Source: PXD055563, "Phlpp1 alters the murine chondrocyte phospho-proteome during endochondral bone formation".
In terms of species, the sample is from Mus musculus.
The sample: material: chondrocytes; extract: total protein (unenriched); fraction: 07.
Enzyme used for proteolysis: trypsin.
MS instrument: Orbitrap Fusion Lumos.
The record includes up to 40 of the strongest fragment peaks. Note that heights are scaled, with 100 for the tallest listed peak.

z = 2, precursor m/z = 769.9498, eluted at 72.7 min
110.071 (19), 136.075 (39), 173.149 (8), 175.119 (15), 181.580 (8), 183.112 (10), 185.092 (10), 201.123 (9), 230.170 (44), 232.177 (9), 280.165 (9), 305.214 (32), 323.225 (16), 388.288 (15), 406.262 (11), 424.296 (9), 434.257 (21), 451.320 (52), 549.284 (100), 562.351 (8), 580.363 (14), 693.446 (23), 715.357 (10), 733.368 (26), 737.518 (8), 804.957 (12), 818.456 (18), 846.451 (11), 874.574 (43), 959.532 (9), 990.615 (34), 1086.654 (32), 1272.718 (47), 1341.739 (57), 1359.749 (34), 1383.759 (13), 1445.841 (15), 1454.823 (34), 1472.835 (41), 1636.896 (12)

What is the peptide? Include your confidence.
[TMTpro]-EDPSILEK[TMTpro]
Match confidence: very high

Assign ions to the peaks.
451.320,y1
580.363,y2
693.446,y3
990.615,y6
434.257,b1
549.284,b2
733.368,b4
846.451,b5
959.532,b6
562.351,y2-18
715.357,b4-18
406.262,a1
818.456,a5
305.214,whole tag

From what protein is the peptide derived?
Proliferation marker protein Ki-67 (Mki67, E9PVX6), residues 2092 to 2099.

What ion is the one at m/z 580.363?
The identity of the m/z 580.363 peak is y2: the last 2 residues (EK), charge 1+.

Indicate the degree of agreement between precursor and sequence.
Referenced to the computed m/z of 769.9497, the error is +0.1 ppm.